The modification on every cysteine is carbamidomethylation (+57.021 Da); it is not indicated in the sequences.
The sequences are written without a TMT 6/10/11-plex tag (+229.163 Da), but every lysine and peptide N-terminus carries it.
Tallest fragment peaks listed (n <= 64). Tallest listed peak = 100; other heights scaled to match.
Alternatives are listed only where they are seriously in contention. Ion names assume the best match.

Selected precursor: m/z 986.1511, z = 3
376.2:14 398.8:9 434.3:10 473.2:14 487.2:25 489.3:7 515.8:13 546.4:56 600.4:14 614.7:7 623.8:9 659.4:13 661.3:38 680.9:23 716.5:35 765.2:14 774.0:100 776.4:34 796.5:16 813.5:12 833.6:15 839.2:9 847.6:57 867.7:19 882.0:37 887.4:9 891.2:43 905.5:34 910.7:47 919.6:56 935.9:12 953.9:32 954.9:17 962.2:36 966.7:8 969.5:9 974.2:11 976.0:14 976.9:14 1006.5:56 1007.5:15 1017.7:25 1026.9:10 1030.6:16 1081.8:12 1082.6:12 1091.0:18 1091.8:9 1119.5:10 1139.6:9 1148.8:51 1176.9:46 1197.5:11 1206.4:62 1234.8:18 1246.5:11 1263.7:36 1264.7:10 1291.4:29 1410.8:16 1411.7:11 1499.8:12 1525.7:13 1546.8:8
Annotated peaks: y(1) +K (376.2); y(2) +L (489.3); y(3) +G (546.4); y(4) +N(deam) (661.3); y(5) +D (776.4); y(6) +E (905.5); y(7) +T (1006.5); y(8) +L (1119.5); y(10) +SG (1263.7); y(11) +F (1410.8); y(12) +D (1525.7); b(4) (659.4); b(5) +H (796.5); b(5)^2 (398.8); b(6)^2 +A (434.3); b(7) +Y (1030.6); b(7)^2 (515.8); b(9)^2 +SE (623.8); b(10)^2 +N (680.9); b(11)^2 +A (716.5); b(12) +D (1546.8); b(12)^2 (774.0); b(13)^2 +F (847.6); b(14)^2 +S (891.2); b(15)^2 +G (919.6); b(16)^2 +L (976.0); b(17)^2 +T (1026.9); b(18)^2 +E (1091.0); b(19)^2 +D (1148.8); b(20)^2 +N(deam) (1206.4); b(21)^2 +G (1234.8); b(22)^2 +L (1291.4); y(6)-H2O (887.4); b(14)-H2O^2 (882.0); b(17)-H2O^2 (1017.7); b(19)-H2O^2 (1139.6); y(7) isotope (1007.5); y(10) isotope (1264.7); y(11) isotope (1411.7)
Call: MGIQHAYSENADFSGLTEDN(deam)GLK
Probability: 99%
PTMs: deamidation on N20 | Chemical formula: C122[13C]8H200N30[15N]2O44S | Bonds covered: 18 of 22 | Protein match: Thyroxine-binding globulin (SERPINA7, P05543) | Protein's organism: Homo sapiens

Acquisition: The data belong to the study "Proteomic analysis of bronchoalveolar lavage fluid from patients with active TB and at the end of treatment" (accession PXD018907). Source species: Homo sapiens. Sample conditions: material: bronchoalveolar lavage fluid supernatant; mixed groups: active TB pretreatment and end of treatment in one TMT set; extract: albumin and IgG depleted, C18 StageTip fractionated peptides; fraction: fraction 3. The enzyme used for digestion was trypsin. The spectra come from Orbitrap Fusion Lumos, and fragmentation was by CID. MS2 resolution: low (0.5 m/z tolerance).